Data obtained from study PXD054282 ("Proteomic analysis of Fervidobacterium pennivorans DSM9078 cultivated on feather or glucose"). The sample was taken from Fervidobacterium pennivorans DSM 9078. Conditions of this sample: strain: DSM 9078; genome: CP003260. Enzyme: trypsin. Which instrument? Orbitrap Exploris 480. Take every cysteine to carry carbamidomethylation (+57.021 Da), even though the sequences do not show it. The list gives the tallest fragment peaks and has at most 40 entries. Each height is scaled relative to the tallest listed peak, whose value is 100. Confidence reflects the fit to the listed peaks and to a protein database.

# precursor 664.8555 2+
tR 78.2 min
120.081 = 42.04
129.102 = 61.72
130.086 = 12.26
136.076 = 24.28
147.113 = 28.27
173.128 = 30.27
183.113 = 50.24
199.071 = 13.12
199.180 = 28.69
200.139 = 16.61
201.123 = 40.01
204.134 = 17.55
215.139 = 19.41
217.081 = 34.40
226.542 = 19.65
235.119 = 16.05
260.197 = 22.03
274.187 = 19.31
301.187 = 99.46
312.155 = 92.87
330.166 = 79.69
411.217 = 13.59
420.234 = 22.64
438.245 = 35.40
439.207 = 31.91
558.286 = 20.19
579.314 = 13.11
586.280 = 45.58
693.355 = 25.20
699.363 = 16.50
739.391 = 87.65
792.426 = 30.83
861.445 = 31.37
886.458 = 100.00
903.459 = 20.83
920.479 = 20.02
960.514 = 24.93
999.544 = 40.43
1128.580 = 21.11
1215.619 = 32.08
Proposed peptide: ISELFGMIHPGK 0.99
Modifications: none
Formula: C61H97N15O16S
Calculated mass: 1327.6958 Da
Mass error: +0.5 ppm
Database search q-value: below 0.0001
Protein: Peroxiredoxin (Ferpe_1805, H9UEB5)
Residues: 105-116
Termini: one end was not made by the enzyme
Fragment assignments:
147.113,y1
204.134,y2
301.187,y3
438.245,y4
739.391,y7
886.458,y8
999.544,y9
1128.580,y10
1215.619,y11
201.123,b2
330.166,b3
129.102,y1-18
130.086,y1-17
420.234,y4-18
183.113,b2-18
312.155,b3-18
173.128,a2
199.071,SE-18 internal
217.081,SE internal
235.119,HP internal
120.081,imm(F)